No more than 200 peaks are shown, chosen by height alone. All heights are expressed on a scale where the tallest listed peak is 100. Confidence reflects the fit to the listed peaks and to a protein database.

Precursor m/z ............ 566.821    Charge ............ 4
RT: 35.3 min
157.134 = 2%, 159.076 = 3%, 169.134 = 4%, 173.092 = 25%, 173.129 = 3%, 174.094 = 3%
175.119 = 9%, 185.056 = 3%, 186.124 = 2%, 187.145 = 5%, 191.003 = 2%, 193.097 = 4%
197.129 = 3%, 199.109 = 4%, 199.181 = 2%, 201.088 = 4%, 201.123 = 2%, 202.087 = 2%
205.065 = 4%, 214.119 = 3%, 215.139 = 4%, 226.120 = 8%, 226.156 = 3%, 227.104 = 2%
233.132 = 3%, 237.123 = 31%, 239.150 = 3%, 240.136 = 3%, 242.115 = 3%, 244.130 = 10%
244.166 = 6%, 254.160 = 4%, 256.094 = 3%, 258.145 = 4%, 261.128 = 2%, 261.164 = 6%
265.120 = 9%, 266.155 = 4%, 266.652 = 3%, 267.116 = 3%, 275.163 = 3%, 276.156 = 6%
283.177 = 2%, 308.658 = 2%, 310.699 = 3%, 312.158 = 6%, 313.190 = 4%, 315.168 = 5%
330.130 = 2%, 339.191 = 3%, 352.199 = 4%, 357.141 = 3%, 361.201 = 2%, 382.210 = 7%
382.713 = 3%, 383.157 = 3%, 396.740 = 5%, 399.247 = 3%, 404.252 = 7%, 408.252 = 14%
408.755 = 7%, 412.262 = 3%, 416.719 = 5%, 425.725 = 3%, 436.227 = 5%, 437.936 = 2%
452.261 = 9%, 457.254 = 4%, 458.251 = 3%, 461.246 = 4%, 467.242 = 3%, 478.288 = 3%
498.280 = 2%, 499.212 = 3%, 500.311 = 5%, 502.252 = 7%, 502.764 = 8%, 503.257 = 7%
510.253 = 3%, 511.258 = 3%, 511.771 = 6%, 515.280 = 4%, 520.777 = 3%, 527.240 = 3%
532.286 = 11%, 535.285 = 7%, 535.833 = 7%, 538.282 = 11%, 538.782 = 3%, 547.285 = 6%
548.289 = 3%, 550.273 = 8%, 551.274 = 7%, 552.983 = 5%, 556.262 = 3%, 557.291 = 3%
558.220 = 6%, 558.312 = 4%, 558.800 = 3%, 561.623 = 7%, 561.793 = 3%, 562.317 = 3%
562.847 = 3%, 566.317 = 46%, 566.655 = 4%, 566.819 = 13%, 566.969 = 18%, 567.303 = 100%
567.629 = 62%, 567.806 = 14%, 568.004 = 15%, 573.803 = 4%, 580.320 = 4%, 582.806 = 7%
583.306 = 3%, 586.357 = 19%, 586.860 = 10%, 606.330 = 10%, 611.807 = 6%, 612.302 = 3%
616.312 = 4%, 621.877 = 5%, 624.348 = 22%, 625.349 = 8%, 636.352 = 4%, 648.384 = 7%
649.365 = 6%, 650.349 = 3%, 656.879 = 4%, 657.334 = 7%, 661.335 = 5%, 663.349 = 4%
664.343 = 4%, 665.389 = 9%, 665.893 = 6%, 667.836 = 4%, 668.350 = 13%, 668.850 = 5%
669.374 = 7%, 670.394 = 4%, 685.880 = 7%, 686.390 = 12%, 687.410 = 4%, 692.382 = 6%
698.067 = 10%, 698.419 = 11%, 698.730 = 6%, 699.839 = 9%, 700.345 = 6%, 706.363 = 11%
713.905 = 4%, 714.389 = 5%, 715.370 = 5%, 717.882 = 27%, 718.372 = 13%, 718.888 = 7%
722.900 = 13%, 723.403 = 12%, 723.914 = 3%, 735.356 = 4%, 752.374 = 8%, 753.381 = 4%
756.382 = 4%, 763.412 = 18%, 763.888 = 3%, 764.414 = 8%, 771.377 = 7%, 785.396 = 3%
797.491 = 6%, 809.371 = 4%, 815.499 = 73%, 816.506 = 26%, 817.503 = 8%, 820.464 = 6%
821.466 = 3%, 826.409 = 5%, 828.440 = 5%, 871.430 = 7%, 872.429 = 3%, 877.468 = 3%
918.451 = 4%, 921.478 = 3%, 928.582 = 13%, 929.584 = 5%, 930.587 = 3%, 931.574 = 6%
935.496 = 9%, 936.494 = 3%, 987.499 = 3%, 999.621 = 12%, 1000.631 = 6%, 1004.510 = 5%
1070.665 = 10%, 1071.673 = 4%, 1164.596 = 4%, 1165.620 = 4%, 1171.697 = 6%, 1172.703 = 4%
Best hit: ATPRPTPVN(+0.98)SATAALPSKVKEK
Posterior probability: 99%
Mods: deamidation on N9 | Share of listed intensity explained: 38% | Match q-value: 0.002
Peak identities: [(815.499, "y7"), (816.506, "y7 iso1"), (173.092, "b2"), (624.348, "b6"), (586.357, "y11 2+"), (408.252, "y7 2+"), (722.900, "y14 2+"), (928.582, "y8"), (566.819, "precursor 4+"), (999.621, "y9"), (723.403, "y14 2+ iso1"), (538.282, "b11-H2O 2+"), (606.330, "b6-H2O"), (1070.665, "y10"), (586.860, "y11 2+ iso1"), (244.130, "int ATA"), (698.067, "y20 3+"), (452.261, "int TPRP"), (935.496, "b9"), (665.389, "y13 2+"), (226.120, "int ATA-H2O"), (817.503, "y7 iso2"), (502.764, "b10-H2O 2+"), (625.349, "b6 iso1"), (404.252, "y3"), (408.755, "y7 2+ iso1"), (535.833, "y10 2+"), (648.384, "int PRPTPV"), (511.771, "b10 2+"), (820.464, "b8"), (797.491, "y7-H2O"), (276.156, "y2"), (547.285, "b11 2+"), (1171.697, "y11"), (1000.631, "y9 iso1"), (312.158, "int PVN(+0.98)"), (665.893, "y13 2+ iso1"), (621.877, "y12 2+"), (929.584, "y8 iso1"), (1004.510, "b10-H2O"), (714.389, "y14-NH3 2+"), (315.168, "int ATAA"), (500.311, "y9 2+"), (656.879, "y13-NH3 2+"), (1172.703, "y11 iso1"), (1071.673, "y10 iso1"), (313.190, "int PSK"), (169.134, "int PV-CO"), (254.160, "int PR"), (352.199, "b7-H2O 2+"), (258.145, "y2-H2O"), (713.905, "y14-H2O 2+"), (199.109, "int TP"), (821.466, "b8 iso1"), (174.094, "b2 iso1"), (936.494, "b9 iso1"), (562.317, "precursor-H2O 4+"), (930.587, "y8 iso2"), (197.129, "int PV"), (510.253, "int PTPVN(+0.98)"), (159.076, "int SA"), (538.782, "b11-H2O 2+ iso1"), (399.247, "y7-H2O 2+"), (361.201, "b7 2+")]

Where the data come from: Sample organism: Mus musculus. Conditions of this sample: strain: NRAS-mutated mouse melanoma cells; material: cultured melanoma cells; medium: HAM F-12 with 10% fetal bovine serum; extract: anti-ARAF immunoprecipitation, on-bead tryptic digest. Protein digestion was performed with trypsin. Acquisition: HCD on Q Exactive HF-X.